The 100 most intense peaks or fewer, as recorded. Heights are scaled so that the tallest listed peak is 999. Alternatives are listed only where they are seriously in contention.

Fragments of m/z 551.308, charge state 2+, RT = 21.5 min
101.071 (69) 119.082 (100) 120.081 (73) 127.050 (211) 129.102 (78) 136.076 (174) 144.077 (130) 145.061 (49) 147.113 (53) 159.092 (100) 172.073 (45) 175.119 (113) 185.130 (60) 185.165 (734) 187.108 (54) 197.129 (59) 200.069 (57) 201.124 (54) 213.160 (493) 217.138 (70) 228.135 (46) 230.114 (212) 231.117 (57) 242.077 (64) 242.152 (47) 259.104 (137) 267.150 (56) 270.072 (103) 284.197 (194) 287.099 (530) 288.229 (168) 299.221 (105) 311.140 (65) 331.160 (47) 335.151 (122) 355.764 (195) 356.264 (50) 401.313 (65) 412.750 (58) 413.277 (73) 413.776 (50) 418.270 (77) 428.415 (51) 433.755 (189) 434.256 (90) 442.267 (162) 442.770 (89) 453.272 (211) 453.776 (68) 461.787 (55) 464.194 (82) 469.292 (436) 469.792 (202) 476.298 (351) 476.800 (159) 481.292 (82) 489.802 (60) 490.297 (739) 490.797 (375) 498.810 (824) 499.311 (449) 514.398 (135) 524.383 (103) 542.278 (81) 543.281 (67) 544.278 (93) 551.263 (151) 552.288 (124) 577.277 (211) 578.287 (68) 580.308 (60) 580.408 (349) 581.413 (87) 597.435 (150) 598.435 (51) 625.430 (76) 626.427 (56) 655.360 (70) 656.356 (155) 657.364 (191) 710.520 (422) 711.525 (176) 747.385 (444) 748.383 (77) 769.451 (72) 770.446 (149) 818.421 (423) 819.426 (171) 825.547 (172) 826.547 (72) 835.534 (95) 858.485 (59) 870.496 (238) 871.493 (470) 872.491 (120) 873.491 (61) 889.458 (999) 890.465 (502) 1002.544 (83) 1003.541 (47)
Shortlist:
1) VLAAGLLEC[Carbamidomethyl]R: 99%
Molecular formula: C47H84N14O14S
Intensity explained: 28%
Residues the ladder does not order: G5-L6
Matched peaks:
mz,ion
175.119,y_1
185.165,a_2
213.160,b_2
242.152,internal AGL
284.197,b_3
335.151,y_2
464.194,y_3
577.277,y_4
747.385,y_6
748.383,y_6 M+1
818.421,y_7
819.426,y_7 M+1
889.458,y_8
890.465,y_8 M+1
1002.544,y_9
1003.541,y_9 M+1

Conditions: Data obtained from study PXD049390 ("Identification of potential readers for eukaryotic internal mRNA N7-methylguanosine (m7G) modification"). Taxonomy: Homo sapiens. Proteins were digested with trypsin. Spectra from Orbitrap Fusion Lumos.